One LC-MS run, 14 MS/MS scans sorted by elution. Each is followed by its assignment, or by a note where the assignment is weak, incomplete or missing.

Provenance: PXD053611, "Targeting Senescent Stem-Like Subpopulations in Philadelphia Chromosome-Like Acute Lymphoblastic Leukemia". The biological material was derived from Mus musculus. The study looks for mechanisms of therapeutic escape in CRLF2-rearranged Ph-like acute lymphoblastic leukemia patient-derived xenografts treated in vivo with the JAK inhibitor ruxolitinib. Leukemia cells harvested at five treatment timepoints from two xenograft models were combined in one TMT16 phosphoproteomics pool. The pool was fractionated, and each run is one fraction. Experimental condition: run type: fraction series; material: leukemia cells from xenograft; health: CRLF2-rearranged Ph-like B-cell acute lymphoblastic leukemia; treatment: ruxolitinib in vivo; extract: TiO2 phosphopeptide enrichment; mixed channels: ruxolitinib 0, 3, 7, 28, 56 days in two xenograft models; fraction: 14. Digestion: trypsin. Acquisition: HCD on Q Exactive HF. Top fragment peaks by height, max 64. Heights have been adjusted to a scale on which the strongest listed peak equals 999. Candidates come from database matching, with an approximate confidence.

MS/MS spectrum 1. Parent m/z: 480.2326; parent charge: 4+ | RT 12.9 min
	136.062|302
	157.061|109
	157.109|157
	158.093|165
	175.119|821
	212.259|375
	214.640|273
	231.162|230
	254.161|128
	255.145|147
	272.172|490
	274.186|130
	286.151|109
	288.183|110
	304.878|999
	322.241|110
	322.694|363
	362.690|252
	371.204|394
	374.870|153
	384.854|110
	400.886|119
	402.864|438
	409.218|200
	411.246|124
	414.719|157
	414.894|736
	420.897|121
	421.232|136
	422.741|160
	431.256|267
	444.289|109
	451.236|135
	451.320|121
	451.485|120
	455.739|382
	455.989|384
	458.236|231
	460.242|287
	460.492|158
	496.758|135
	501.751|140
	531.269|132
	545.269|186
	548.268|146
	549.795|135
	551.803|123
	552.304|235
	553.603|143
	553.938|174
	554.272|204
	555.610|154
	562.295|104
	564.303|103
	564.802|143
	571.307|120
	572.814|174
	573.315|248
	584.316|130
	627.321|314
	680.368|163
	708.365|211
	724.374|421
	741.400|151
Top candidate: (tmtpro)-RNS(ph)SSSSSPSERPR
Chance of being right: 0.85
Also possible: (tmtpro)-RNSS(ph)SSSSPSERPR (0.10)
Protein: Echinoderm microtubule-associated protein-like 3 (Eml3, Q8VC03) | Position in protein: 155-168 | Order taken from the database: S3-S4, P9-E11
Fragment assignments, assuming the first:
y1 175.119
y2 272.172
y6-NH3 724.374
y6 2+ 371.204
precursor-H3PO4 4+ 13C 455.989
precursor-H3PO4 4+ 455.739
b3-H3PO4 2+ 322.694
y5-NH3 627.321
y3 2+ 214.640
y6-NH3 2+ 362.690
y8 2+ 458.236
b1 2+ 231.162
y10 2+ 545.269
y1-NH3 158.093
y7 2+ 414.719
y1-H2O 157.109
y6 741.400
y2-NH3 255.145
y9 2+ 501.751
b7-H3PO4 2+ 496.758
y2-H2O 254.161
y3-NH3 411.246
b2 2+ 288.183

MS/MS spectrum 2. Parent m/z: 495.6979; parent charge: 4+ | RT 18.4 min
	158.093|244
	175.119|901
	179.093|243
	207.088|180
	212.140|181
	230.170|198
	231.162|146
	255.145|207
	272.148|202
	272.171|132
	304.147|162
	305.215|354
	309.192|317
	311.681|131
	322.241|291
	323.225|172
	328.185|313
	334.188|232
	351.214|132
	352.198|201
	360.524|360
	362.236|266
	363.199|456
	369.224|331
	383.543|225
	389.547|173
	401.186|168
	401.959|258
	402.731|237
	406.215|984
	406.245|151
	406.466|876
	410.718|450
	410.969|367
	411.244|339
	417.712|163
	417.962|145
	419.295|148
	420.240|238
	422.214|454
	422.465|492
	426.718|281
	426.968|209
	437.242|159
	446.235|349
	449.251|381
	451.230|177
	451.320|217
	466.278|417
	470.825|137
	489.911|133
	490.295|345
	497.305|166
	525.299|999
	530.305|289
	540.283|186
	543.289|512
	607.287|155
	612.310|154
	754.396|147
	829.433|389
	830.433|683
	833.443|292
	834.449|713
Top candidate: none found

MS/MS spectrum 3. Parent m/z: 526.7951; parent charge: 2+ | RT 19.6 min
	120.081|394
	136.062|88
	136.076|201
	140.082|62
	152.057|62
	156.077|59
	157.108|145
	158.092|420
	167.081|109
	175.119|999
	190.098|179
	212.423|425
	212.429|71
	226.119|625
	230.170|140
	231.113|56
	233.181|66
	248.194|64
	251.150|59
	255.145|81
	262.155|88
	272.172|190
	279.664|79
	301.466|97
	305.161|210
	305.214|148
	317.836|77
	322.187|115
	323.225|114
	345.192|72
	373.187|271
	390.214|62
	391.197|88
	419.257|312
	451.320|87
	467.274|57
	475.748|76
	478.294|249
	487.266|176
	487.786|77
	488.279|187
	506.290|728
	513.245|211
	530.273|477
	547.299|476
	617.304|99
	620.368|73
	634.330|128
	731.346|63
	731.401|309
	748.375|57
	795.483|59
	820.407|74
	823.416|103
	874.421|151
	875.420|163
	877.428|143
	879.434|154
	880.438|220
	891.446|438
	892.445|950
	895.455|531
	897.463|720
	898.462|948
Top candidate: unassigned

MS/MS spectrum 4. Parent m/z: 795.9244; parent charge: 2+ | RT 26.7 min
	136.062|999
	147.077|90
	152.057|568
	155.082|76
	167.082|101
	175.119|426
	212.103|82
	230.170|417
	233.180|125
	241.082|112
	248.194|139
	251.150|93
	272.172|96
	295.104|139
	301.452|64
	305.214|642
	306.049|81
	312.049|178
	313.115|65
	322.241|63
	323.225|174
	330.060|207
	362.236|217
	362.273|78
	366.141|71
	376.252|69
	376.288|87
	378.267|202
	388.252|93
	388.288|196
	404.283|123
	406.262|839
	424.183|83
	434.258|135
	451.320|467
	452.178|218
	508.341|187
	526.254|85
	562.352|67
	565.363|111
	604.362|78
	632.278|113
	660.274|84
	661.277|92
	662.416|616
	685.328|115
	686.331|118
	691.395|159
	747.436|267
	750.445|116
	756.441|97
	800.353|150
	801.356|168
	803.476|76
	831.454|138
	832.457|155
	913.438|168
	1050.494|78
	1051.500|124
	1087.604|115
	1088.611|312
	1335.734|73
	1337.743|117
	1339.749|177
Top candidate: (tmtpro)-TPTSAS(ph)PGGK(tmtpro)
Chance of being right: 0.98
Protein: MKI67 FHA domain-interacting nucleolar phosphoprotein (Nifk, Q91VE6) | Position in protein: 299-308 | Order taken from the database: P2-T3, A5-S6
Fragment assignments:
b1 406.262
tag ion 305.214
y4 662.416
y1 451.320
a1 378.267
y2 508.341
b4 691.395
b6-H3PO4 831.454
y9-H3PO4 1087.604
y3 565.363
int. PGG 212.103
b3 604.362

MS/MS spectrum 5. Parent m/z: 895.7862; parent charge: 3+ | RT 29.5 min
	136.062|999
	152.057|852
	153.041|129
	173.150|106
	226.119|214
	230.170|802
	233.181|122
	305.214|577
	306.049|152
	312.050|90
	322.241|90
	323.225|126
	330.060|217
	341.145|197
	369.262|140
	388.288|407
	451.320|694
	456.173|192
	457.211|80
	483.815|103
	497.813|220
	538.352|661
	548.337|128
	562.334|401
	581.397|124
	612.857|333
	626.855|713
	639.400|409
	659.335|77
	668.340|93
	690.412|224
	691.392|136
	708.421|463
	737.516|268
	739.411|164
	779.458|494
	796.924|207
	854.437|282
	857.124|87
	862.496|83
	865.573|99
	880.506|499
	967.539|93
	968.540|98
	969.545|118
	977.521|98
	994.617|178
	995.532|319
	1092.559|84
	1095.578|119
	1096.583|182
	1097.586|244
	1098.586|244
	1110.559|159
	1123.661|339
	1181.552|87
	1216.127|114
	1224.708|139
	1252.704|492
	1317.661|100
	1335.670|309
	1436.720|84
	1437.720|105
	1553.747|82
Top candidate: (tmtpro)-K(tmtpro)QEEEPQDDTAS(ph)TSK(tmtpro)
Chance of being right: 0.98
Protein: Nucleolar RNA helicase 2 (Ddx21, Q9JIK5) | Position in protein: 78-92 | Order taken from the database: P6-Q7, T10-S12
Fragment assignments:
b5 2+ 626.855
y1 451.320
y2 538.352
tag ion 305.214
y6-H3PO4 880.506
y5-H3PO4 779.458
b5 1252.704
y4-H3PO4 708.421
y3 639.400
b4 2+ 562.334
b4 1123.661
y7-H3PO4 995.532
y10-H3PO4 1335.670
b9 2+ 854.437
b1 737.516
b3 2+ 497.813
int. PQ 226.119
b8 2+ 796.924
int. PQD 341.145
int. PQDD 456.173
b3 994.617
b7 2+ 739.411
y8-H3PO4 1110.559
b1 2+ 369.262
a5 1224.708
b2 865.573
y10-H3PO4 2+ 668.340

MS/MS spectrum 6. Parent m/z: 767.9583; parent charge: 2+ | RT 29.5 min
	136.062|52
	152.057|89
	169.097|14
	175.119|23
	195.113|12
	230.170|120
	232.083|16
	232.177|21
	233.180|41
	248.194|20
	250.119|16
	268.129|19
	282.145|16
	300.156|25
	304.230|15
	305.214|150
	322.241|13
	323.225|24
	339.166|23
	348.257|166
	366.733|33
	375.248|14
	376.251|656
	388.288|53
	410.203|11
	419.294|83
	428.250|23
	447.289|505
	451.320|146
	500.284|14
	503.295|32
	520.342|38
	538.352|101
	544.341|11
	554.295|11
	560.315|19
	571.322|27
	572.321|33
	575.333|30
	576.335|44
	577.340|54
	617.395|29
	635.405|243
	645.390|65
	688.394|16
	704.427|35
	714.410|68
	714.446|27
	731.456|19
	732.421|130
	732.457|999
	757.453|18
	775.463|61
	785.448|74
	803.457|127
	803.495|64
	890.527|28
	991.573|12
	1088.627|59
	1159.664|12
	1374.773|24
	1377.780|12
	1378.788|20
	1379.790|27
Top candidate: (tmtpro)-AAPTSAPPSK(tmtpro)
Chance of being right: 0.99
Protein: Protein Red (Ik, Q9Z1M8) | Position in protein: 45-54 | Order taken from the database: none
Fragment assignments:
y4 732.457
b1 376.251
b2 447.289
y3 635.405
a1 348.257
tag ion 305.214
y1 451.320
b5 732.421
b6 803.457
y2 538.352
a2 419.294
b6-H2O 785.448
b5-H2O 714.410
b4 645.390
y5 803.495
a6 775.463
y8 1088.627
y2-H2O 520.342
a5 704.427
y3-H2O 617.395
y6 890.527
y4-H2O 714.446
int. PPS 282.145
int. AP 169.097
int. PP 195.113
y9 1159.664
y7 991.573
b3 544.341

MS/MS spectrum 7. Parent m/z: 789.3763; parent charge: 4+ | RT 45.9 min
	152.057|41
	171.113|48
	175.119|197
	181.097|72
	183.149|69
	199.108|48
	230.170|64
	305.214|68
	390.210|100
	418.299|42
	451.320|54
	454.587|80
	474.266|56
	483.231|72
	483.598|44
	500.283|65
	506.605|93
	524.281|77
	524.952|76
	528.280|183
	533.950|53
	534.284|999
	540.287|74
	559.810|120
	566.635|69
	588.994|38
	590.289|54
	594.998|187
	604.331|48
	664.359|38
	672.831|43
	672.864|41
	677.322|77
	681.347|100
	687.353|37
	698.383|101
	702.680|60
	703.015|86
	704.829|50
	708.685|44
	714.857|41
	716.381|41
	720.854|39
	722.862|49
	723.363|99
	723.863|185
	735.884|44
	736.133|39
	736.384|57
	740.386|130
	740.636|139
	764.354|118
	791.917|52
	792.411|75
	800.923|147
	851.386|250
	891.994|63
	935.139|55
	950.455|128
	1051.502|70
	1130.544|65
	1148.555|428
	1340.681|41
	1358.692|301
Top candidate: (tmtpro)-LREQGTESRS(ph)ST(ph)PLPTVSSSAENTR
Chance of being right: 0.30
Also possible: (tmtpro)-LREQGTESRSS(ph)T(ph)PLPTVSSSAENTR (0.25); (tmtpro)-LREQGTES(ph)RSST(ph)PLPTVSSSAENTR (0.20); (tmtpro)-LREQGTESRS(ph)S(ph)TPLPTVSSSAENTR (0.10); other (0.15)
Fragment assignments, assuming the first:
y11 1148.555
y13 1358.692
y8 851.386
y1 175.119
y9 950.455
b7 2+ 559.810
y7 764.354
y3 390.210
b9 3+ 454.587
y6 677.322
y10 1051.502
tag ion 305.214
y11-H2O 1130.544
y5 590.289
b1 418.299
y13-H2O 1340.681
b9-NH3 2+ 672.864

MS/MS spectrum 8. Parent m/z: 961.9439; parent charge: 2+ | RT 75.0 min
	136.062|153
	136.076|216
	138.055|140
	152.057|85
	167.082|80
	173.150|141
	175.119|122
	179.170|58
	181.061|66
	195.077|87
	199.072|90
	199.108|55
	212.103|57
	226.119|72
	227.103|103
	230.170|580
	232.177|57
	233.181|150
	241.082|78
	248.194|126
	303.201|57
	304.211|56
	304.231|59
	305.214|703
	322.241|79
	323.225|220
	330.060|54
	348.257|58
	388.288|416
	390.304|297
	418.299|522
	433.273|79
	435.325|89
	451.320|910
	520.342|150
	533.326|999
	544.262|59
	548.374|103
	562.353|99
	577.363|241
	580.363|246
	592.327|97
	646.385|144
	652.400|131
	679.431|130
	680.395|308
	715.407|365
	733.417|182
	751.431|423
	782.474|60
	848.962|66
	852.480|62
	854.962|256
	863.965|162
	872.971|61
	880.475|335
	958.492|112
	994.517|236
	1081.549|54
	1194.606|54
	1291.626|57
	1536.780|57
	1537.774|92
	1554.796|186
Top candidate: (tmtpro)-LDFAENSS(ph)GS(ph)K(tmtpro)
Chance of being right: 0.95
Protein: Proliferation marker protein Ki-67 (Mki67, E9PVX6) | Position in protein: 2248-2258 | Order taken from the database: S8-S10
Fragment assignments:
b2 533.326
y1 451.320
tag ion 305.214
b1 418.299
b4 751.431
b5 880.475
b3 680.395
a1 390.304
y3-H3PO4 577.363
b6 994.517
b4-H2O 733.417
y2-H3PO4 520.342
a3 652.400
a5 852.480
b7 1081.549

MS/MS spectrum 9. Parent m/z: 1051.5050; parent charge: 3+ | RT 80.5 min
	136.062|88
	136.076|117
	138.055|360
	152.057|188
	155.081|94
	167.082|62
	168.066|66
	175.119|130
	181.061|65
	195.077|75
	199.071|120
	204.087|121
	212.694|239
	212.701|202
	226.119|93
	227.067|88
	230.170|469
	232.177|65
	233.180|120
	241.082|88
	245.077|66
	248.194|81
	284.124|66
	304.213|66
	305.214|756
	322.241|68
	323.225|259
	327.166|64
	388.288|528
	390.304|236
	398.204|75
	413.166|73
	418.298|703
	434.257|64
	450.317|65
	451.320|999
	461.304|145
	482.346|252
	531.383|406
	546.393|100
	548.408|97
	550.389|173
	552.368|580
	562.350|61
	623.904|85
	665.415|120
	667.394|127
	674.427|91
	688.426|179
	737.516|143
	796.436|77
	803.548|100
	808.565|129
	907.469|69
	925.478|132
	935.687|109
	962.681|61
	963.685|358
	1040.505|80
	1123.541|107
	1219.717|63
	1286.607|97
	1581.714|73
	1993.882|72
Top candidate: (tmtpro)-LLK(tmtpro)PGEEPS(ph)EYT(ph)DEEDTK(tmtpro)
Chance of being right: 0.85
Also possible: other (0.15)
Protein: Membrane-associated progesterone receptor component 2 (Pgrmc2, Q80UU9) | Position in protein: 194-211 | Order taken from the database: P4-E6, P8-T12
Fragment assignments:
y1 451.320
tag ion 305.214
b1 418.298
y2 552.368
b2 531.383
b3 963.685
b3 2+ 482.346
a1 390.304
b7 2+ 688.426
y5 925.478
y3 667.394
Y immonium 136.076
a3 935.687
y7-H3PO4 1123.541
int. LK(tmtpro) 546.393
y8-H3PO4 1286.607
int. PG 155.081
int. DE-H2O 227.067
b6 2+ 623.904
y6 1040.505
y4 796.436
int. PGEE 413.166
y5-H2O 907.469
int. PGE 284.124
int. DE 245.077

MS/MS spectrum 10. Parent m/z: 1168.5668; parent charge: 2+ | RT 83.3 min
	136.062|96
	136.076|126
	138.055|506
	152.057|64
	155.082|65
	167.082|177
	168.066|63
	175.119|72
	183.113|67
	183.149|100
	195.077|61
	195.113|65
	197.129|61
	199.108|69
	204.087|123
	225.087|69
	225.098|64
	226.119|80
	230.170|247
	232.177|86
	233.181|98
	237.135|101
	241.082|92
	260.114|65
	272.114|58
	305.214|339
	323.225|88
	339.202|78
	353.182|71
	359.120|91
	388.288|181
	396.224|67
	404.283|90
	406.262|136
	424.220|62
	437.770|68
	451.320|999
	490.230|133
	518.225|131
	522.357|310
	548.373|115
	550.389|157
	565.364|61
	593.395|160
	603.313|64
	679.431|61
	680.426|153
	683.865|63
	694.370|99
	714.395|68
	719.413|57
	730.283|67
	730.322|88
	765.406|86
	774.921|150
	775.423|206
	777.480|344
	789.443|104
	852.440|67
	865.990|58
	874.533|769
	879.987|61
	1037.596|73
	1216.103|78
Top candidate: unidentified

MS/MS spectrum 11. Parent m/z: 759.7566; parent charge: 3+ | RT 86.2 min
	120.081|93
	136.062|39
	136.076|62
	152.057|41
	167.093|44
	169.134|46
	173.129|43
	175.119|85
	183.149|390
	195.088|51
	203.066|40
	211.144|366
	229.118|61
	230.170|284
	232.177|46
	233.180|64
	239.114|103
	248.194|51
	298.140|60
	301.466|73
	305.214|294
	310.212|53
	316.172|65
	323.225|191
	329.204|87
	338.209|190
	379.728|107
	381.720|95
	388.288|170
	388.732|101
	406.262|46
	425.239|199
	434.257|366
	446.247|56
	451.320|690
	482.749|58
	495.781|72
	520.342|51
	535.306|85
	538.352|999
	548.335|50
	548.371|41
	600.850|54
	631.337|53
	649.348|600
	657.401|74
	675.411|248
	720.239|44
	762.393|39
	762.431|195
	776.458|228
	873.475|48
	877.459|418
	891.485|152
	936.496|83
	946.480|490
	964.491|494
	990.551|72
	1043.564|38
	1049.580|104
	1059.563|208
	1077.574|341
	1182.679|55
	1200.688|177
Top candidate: none found

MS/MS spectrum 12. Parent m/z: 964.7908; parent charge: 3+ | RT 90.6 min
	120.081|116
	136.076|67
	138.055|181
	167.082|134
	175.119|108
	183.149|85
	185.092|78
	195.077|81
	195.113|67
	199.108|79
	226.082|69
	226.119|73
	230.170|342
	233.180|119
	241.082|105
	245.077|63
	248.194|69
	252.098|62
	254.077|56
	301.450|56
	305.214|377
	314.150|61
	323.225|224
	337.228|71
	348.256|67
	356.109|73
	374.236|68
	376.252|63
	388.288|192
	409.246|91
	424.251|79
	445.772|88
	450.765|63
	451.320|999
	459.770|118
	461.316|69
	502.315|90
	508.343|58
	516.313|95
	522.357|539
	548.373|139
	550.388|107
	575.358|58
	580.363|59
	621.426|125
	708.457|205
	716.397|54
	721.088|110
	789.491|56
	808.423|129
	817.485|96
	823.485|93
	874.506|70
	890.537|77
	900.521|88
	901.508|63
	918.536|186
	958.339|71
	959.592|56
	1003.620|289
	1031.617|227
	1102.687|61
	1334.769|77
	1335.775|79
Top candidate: (tmtpro)-RNLETLPSFS(ph)S(ph)DEEDSVAK(tmtpro)
Chance of being right: 0.65
Also possible: (tmtpro)-RNLETLPS(ph)FSS(ph)DEEDSVAK(tmtpro) (0.25); (tmtpro)-RNLETLPS(ph)FS(ph)SDEEDSVAK(tmtpro) (0.05)
Protein: Proline-rich protein 12 (Prr12, E9PYL2) | Position in protein: 1363-1381
Fragment assignments, assuming the first:
y1 451.320
y2 522.357
tag ion 305.214
a6 1003.620
b6 1031.617
y4 708.457
b5 918.536
int. PS-H2O 167.082
y3 621.426
b5 2+ 459.770
F immonium 120.081
b4 817.485
b6 2+ 516.313
y5 823.485
b4 2+ 409.246
b5-H2O 900.521
int. PS 185.092
a5 890.537
b1 461.316
b5-NH3 901.508
int. DE 245.077
b5-H2O 2+ 450.765
b2 575.358
a4 789.491
b10-H3PO4 2+ 716.397

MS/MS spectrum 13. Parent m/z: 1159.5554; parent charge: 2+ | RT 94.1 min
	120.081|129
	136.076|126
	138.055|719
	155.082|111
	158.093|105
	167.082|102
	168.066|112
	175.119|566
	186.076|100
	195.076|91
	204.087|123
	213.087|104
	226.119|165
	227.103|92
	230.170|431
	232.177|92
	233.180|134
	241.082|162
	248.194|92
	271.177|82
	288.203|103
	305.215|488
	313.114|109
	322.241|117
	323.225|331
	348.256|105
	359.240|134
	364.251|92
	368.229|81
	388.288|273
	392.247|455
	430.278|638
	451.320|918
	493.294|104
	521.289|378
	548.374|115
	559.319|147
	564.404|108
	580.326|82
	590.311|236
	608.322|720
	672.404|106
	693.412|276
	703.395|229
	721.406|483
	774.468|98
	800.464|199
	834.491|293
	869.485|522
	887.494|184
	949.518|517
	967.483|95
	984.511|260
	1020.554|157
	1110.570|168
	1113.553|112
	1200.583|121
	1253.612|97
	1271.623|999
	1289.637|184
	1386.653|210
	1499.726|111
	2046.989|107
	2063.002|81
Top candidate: (tmtpro)-SESLIDASEDS(ph)QLEAAIR
Chance of being right: 0.95
Protein: UBX domain-containing protein 7 (Ubxn7, Q6P5G6) | Position in protein: 256-273 | Order taken from the database: S8-S11
Fragment assignments:
y12-H3PO4 1271.623
b3 608.322
y4 430.278
y1 175.119
y8-H3PO4 869.485
b6 949.518
tag ion 305.215
b4 721.406
b1 392.247
b2 521.289
b5 834.491
a4 693.412
y9-H3PO4 984.511
b3-H2O 590.311
b4-H2O 703.395
y13-H3PO4 1386.653
y7 800.464
precursor-H3PO4 2+ 1110.570
b7 1020.554
y5 559.319
y3 359.240
y11-H3PO4 1200.583
y10-H3PO4 1113.553
y14-H3PO4 1499.726
y6 672.404
y1-NH3 158.093
a2 493.294
y2 288.203
a1 364.251
a3 580.326
y2-NH3 271.177

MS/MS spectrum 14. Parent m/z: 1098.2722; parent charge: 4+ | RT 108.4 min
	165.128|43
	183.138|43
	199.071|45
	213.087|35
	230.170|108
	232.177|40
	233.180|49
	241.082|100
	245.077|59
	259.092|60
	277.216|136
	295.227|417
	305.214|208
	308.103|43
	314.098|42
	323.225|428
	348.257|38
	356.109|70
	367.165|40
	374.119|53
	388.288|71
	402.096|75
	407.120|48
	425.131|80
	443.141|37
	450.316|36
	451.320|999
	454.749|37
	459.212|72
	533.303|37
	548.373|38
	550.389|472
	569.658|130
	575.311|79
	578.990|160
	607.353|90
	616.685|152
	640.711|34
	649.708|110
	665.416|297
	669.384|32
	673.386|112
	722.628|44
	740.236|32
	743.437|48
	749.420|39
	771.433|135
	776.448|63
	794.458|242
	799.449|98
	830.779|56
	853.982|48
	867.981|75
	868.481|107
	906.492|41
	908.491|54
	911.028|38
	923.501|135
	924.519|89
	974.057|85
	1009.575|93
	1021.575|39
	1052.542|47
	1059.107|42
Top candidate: none found